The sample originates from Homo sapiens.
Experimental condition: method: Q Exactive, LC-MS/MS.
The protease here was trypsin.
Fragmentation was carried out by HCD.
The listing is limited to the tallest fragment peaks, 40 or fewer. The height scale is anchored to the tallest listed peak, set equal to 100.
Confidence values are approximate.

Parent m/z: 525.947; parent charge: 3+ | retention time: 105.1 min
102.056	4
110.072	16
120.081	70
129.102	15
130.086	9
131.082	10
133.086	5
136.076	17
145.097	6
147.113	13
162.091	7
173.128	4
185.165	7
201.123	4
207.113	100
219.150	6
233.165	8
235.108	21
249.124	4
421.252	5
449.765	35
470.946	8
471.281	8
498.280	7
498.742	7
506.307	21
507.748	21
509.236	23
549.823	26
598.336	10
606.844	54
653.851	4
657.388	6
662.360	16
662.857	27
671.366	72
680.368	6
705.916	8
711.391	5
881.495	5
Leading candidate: SFENSLGINVPRSR
Certainty: very likely
Could also be: none in contention
Theoretical neutral mass: 1574.8165 Da
Protein match: UTP--glucose-1-phosphate uridylyltransferase (UGP2, Q16851)
Precursor neutral mass: 1574.819 Da
Order taken from the database: S1-F2, I8-R14
Fragment annotation: 207.113 = a2, 671.366 = y12^2, 120.081 = imm. F, 606.844 = y11^2, 449.765 = y8^2, 662.857 = y12-NH3^2, 549.823 = y10^2, 235.108 = b2, 506.307 = y9^2, 662.360 = y12-H2O^2, 598.336 = y11-NH3^2, 498.280 = y4-NH3, 881.495 = y8-NH3, 711.391 = y6-NH3, 421.252 = y7^2, 102.056 = imm. E, 173.128 = internal SL-CO, 201.123 = internal SL